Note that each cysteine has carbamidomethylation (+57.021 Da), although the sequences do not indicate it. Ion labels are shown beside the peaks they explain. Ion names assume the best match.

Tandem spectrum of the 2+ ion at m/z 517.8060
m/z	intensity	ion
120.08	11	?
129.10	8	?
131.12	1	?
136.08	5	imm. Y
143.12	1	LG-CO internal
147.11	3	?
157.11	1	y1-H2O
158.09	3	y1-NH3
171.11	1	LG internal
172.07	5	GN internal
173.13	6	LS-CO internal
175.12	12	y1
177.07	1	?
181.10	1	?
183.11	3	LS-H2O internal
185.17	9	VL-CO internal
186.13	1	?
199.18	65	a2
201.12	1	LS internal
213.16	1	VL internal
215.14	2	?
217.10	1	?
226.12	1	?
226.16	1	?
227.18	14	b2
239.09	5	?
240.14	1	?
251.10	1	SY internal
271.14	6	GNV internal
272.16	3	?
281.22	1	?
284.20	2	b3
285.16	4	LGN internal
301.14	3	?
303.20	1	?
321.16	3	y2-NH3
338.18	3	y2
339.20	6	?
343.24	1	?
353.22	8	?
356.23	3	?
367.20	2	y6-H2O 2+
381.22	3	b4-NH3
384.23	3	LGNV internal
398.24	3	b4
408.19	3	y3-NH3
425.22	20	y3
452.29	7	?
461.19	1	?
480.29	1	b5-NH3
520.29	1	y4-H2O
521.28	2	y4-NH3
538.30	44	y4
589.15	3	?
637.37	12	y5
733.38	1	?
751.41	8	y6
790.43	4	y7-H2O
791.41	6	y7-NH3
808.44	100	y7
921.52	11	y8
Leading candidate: LLGNVLSYR
Certainty: secure
Other candidates: n/a
Mods: none; Molecular formula: C47H79N13O13; Calculated mass: 1033.5920 Da; Bonds covered: 8 of 8; Observed mass: 1033.597 Da

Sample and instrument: The sample is from Homo sapiens. Fragmentation | HCD.